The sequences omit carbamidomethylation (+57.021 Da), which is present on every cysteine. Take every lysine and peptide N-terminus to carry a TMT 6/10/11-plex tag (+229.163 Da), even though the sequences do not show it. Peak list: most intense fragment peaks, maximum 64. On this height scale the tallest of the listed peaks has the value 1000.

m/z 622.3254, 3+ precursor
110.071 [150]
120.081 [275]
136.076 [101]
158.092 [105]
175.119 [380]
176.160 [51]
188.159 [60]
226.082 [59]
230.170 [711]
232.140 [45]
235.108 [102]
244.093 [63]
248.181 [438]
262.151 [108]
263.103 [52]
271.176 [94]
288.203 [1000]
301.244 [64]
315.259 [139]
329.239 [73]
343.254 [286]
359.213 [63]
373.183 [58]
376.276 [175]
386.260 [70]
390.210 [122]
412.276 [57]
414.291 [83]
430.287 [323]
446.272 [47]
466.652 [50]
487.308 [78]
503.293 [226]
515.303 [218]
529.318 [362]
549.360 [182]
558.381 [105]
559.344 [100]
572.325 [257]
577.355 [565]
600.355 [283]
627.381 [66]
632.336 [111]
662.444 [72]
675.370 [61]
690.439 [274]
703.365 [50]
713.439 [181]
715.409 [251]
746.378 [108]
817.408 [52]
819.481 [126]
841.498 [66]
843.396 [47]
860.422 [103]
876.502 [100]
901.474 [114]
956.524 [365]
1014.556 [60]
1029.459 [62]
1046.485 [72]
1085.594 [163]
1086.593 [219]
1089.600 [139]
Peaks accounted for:
- y1, 175.119
- y2, 262.151
- y3, 390.210
- y4, 503.293
- y5, 632.336
- y6, 746.378
- y7, 860.422
- y9, 1046.485
- b1, 343.254
- b2, 430.287
- b3, 577.355
- b4, 690.439
- b5, 819.481
- b6, 876.502
- y1-NH3, 158.092
- y3-NH3, 373.183
- y7-NH3, 843.396
- y9-NH3, 1029.459
- b2-H2O, 412.276
- b3-H2O, 559.344
- a1, 315.259
- a3, 549.360
- a4, 662.444
- imm(F), 120.081
- whole tag, 230.170
Call: ISFLEGENNELQSR
Probability: 0.99
Chemical formula: C77[13C]4H130N21[15N]O28; Precursor error: +0.8 ppm; Explained intensity: 44%; Cleavages seen: 13 of 13; Measured neutral mass: 1863.954 Da; Order not fixed by the main ion series: none

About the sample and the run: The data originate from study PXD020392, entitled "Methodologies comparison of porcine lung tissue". Sample: Sus scrofa domesticus. Conditions of this sample: material: lung tissue; tmt mix: control and hydrogen sulfide inhalation lung samples; fraction: fraction 4. Cleaved with trypsin. Instrument: Orbitrap Fusion Lumos, HCD.